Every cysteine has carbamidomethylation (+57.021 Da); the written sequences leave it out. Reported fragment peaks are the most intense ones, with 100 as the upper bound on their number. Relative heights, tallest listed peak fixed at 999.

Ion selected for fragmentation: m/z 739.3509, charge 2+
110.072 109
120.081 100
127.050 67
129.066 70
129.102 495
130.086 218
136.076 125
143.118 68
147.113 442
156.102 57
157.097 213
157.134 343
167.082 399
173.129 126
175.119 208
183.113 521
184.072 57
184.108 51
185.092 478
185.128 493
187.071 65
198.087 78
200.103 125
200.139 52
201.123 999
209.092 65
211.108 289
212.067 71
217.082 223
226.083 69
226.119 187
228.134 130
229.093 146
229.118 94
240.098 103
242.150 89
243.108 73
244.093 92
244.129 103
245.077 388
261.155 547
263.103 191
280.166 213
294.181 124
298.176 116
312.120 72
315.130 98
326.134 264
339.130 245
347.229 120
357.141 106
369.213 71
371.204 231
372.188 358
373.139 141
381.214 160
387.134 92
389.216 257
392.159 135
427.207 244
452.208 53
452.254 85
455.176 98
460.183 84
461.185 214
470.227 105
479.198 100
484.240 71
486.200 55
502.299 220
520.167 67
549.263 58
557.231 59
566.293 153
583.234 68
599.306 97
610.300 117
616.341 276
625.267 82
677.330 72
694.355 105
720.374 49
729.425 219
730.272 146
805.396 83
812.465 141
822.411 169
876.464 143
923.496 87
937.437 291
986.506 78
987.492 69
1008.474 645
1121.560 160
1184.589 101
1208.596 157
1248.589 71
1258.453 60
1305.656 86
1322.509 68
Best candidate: GDPSIADQQNASFK, 99%
PTMs: none
Error: +1.9 ppm
Intensity explained: 27%
Backbone bonds with an ion: 12 of 13
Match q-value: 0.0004
Source protein: Kinesin-related protein 4 (LOC118263352, A0A9R0F4D2)
Residues: 1580-1593
Taxon: Spodoptera frugiperda
Observed mass: 1476.687 Da
Order taken from the database: G1-D2
Ion assignments:
- 1008.474: y(9)
- 129.102: y(1)-H2O
- 147.113: y(1)
- 937.437: y(8)
- 339.130: b(4)-H2O
- 130.086: y(1)-NH3
- 280.166: int(PSI-H2O)
- 822.411: y(7)
- 1121.560: y(10)
- 381.214: y(3)
- 1208.596: y(11)
- 566.293: y(5)
- 294.181: y(2)
- 298.176: int(PSI)
- 357.141: b(4)
- 694.355: y(6)
- 470.227: b(5)
- 120.081: imm F
- 315.130: int(ADQ)
- 1305.656: y(12)
- 452.254: y(4)
- 677.330: y(6)-NH3
- 484.240: int(PSIAD)
- 369.213: int(PSIA)
- 549.263: y(5)-NH3

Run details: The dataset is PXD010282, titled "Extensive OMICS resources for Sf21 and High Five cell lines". The study's record names Spodoptera frugiperda and Trichoplusia ni. Conditions of this sample: strain: Sf21; material: cells; extract: tryptic peptides, high pH reversed-phase prefractionated; method: MaxQuant Andromeda peak list, HCD FTMS. The peptides come from proteins digested with trypsin. The peak lists were processed by MaxQuant, which moves fragments of known charge to their 1+ m/z.